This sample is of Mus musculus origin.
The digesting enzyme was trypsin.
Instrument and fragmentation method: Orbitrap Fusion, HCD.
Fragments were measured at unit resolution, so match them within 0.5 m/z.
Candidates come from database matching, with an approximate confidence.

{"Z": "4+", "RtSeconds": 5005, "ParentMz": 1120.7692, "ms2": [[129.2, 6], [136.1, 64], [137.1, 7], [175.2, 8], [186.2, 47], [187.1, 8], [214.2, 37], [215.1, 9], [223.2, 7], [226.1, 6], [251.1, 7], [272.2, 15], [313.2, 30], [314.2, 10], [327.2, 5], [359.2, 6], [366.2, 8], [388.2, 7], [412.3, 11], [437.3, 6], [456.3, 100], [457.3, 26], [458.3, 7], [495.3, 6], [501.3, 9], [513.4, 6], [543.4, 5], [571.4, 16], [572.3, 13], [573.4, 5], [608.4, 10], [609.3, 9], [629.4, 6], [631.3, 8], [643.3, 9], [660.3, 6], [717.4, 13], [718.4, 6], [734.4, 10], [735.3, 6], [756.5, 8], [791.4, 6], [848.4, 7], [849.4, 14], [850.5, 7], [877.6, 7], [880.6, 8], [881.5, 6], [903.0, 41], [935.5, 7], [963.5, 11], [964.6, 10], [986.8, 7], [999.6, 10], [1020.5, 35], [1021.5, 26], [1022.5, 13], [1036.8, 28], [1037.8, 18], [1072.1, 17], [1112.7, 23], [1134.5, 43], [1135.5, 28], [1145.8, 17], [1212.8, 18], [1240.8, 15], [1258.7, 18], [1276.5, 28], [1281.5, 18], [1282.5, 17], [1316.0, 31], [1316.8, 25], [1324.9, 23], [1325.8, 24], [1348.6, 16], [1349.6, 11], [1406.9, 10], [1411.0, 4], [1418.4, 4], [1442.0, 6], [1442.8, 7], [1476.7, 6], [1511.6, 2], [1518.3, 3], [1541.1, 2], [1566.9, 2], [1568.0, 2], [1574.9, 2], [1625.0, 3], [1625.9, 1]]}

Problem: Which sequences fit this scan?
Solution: NVVVTILDDGIERNHPDLAPNYDSYASYDVNGNDYDPSPR
Conf.: secure, 99%

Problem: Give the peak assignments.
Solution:
456.3	y4
136.1	imm Y
186.2	a2
1134.5	y10
214.2	b2
1020.5	y9
313.2	b3
1036.8	b19++
1135.5	y10 isotope
457.3	y4 isotope
1021.5	y9 isotope
1324.9	b24++
1281.5	b23++
1348.6	y12
571.4	y5
272.2	y2
1240.8	y22++
849.4	y7
717.4	y6-NH3
963.5	y8
412.3	b4
1349.6	y12 isotope
734.4	y6
608.4	b6-H2O
175.2	y1
756.5	y13++
850.5	y7 isotope
735.3	y6 isotope
359.2	y3
495.3	b5-H2O
513.4	b5
718.4	y6-NH3 isotope
1442.0	b26++
1511.6	y13

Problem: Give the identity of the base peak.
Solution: The identity of the m/z 456.3 peak is y4: the last 4 residues (PSPR), charge 1+.

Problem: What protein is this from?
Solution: Proprotein convertase subtilisin/kexin type 6 (Pcsk6, F6XJP7), residues 188 to 227.

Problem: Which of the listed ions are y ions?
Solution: y1, y2, y3, y4, y5, y6, y7, y8, y9, y10, y12, y13 and y22.

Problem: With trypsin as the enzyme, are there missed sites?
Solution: missed=1; after R13.